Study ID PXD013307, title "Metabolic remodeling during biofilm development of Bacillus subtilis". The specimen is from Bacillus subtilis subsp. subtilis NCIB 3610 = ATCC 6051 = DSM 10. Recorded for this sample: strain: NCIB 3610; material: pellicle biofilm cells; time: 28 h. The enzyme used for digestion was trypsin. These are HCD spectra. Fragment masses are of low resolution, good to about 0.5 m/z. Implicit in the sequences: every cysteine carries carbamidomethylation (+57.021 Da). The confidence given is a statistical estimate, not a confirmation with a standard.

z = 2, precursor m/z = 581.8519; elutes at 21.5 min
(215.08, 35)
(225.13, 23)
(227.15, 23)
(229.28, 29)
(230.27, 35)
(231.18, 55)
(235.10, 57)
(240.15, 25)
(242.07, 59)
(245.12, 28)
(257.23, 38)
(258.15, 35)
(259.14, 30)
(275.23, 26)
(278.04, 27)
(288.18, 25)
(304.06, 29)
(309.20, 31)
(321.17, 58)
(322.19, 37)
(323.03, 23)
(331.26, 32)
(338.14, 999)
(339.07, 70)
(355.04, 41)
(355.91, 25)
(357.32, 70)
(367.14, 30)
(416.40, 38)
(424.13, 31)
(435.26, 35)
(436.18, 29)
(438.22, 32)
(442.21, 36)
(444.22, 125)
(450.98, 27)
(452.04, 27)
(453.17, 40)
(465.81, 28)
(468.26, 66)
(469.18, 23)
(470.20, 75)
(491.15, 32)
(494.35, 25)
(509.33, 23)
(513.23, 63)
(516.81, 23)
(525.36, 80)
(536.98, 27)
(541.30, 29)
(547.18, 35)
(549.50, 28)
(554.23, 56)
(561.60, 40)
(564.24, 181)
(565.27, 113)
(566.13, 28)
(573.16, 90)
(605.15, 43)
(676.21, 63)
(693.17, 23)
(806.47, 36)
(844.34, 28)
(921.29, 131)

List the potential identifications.
  LKDIQPHAIK	near certain, 99%

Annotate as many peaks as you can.
225.13 is b2-NH3, 331.26 is y3, 338.14 is y6-H2O^2, 442.21 is a4, 453.17 is b4-NH3, 468.26 is y4, 469.18 is y4 isotope, 470.20 is b4, 525.36 is y9^2, 565.27 is y5, 566.13 is y5 isotope, 806.47 is y7, 921.29 is y8

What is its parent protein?
UPF0111 protein YkaA (ykaA, O34454), residues 135 to 144.

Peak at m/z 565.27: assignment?
The peak at m/z 565.27 comes from y5, that is, the last 5 residues (PHAIK), charge 1+.

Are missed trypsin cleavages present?
Uncut after K2; total 1.

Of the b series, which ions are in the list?
b4.